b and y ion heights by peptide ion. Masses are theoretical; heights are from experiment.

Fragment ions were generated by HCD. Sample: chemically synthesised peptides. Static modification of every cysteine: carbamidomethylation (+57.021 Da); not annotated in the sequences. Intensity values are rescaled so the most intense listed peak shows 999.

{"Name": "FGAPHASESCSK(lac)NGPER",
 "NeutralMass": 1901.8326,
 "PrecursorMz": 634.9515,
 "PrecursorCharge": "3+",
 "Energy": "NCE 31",
 "mz_array": [175.119, 201.111, 205.097, 229.622, 276.134, 373.187, 386.701, 401.214, 430.217, 442.698, 458.236, 522.714, 572.279, 581.283, 668.315, 697.304, 765.834, 772.395, 797.358, 859.427, 884.390],
 "intensity_array": [723, 15, 224, 11, 69, 8, 30, 184, 101, 53, 584, 25, 999, 330, 148, 62, 25, 159, 245, 301, 236],
 "ion": ["y1", "y3++", "b2", "y4++", "b3", "b4", "y6++", "y3", "y7++", "b9++", "y4", "b10++", "y5", "b6", "b7", "y12++", "y13++", "y6", "b8", "y7", "b9"]}

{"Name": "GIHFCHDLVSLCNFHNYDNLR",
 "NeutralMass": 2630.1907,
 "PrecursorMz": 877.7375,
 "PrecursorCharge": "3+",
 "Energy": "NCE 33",
 "mz_array": [171.113, 175.119, 288.203, 308.172, 402.246, 434.182, 455.240, 466.223, 490.724, 517.273, 540.258, 583.774, 596.778, 615.271, 680.336, 776.852, 777.353, 794.379, 867.357, 931.438, 980.441, 1008.971, 1078.506, 1079.509, 1088.986, 1162.520, 1166.541, 1192.549, 1279.625, 1352.580, 1465.664, 1552.696, 1553.699, 1651.765],
 "intensity_array": [126, 731, 217, 999, 727, 605, 213, 397, 365, 106, 116, 105, 93, 138, 423, 106, 267, 970, 307, 965, 279, 92, 341, 415, 92, 131, 134, 363, 108, 410, 145, 349, 527, 171],
 "ion": ["b2", "y1", "y2", "b3", "y3", "b7++", "b4", "y7++", "b8++", "y4", "b9++", "b10++", "y9++", "b5", "y5", "y12++", "b13++", "y6", "b7", "y7", "b8", "y16++", "y8", "b9", "y17++", "y18++", "b10", "y9", "b11", "y10", "y11", "y12", "b13", "y13"]}

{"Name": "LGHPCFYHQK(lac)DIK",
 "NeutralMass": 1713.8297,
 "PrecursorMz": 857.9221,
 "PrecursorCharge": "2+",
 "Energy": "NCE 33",
 "mz_array": [147.113, 260.197, 308.172, 375.224, 575.340, 703.398],
 "intensity_array": [199, 156, 999, 125, 141, 213],
 "ion": ["y1", "y2", "b3", "y3", "y4", "y5"]}

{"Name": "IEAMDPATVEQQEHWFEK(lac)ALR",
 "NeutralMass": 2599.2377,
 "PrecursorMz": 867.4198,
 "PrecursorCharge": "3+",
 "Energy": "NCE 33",
 "mz_array": [175.119, 243.134, 288.203, 314.171, 359.240, 559.356, 560.238, 688.399, 708.357, 772.386, 835.467, 836.908, 886.442, 936.966, 972.484, 1021.010, 1078.524, 1144.044, 1158.605, 1179.563, 1287.648, 1415.707, 1543.765, 1672.808, 1771.876],
 "intensity_array": [285, 933, 61, 538, 91, 176, 87, 109, 44, 32, 232, 167, 149, 347, 120, 999, 212, 57, 351, 175, 191, 171, 135, 187, 67],
 "ion": ["y1", "b2", "y2", "b3", "y3", "y4", "b5", "y5", "y10++", "y11++", "y6", "y12++", "y13++", "y14++", "y15++", "y16++", "y17++", "y18++", "y8", "y19++", "y9", "y10", "y11", "y12", "y13"]}

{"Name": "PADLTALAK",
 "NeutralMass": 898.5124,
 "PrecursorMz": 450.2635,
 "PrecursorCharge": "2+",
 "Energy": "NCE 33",
 "mz_array": [147.113, 169.097, 218.150, 284.124, 331.234, 397.208, 498.256, 569.293],
 "intensity_array": [999, 28, 620, 34, 362, 56, 70, 75],
 "ion": ["y1", "b2", "y2", "b3", "y3", "b4", "b5", "b6"]}

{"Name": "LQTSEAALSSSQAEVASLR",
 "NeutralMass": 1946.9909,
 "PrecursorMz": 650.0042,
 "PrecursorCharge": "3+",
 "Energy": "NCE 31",
 "mz_array": [175.119, 242.150, 288.203, 343.198, 375.235, 430.230, 446.272, 480.759, 545.341, 559.272, 567.791, 630.309, 674.383, 701.346, 745.420, 814.430, 873.479, 901.463, 917.961, 960.511, 988.495, 1047.543, 1134.575, 1247.659, 1318.696],
 "intensity_array": [737, 542, 90, 102, 262, 84, 541, 27, 528, 126, 17, 139, 585, 273, 999, 61, 240, 41, 131, 269, 22, 258, 377, 102, 22],
 "ion": ["y1", "b2", "y2", "b3", "y3", "b4", "y4", "y9++", "y5", "b5", "y11++", "b6", "y6", "b7", "y7", "b8", "y8", "b9", "y18++", "y9", "b10", "y10", "y11", "y12", "y13"]}

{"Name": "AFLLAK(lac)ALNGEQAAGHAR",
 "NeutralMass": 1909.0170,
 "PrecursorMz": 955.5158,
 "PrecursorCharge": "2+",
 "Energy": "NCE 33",
 "mz_array": [175.119, 219.113, 246.156, 332.197, 383.215, 440.236, 445.281, 511.274, 516.318, 582.311, 710.369, 716.434, 787.471, 839.412, 896.433, 1010.476, 1123.560, 1194.597, 1394.714, 1465.751, 1578.835],
 "intensity_array": [160, 739, 91, 825, 72, 183, 150, 152, 184, 164, 230, 123, 112, 121, 463, 769, 728, 999, 527, 501, 125],
 "ion": ["y1", "b2", "y2", "b3", "y3", "y4", "b4", "y5", "b5", "y6", "y7", "b6", "b7", "y8", "y9", "y10", "y11", "y12", "y13", "y14", "y15"]}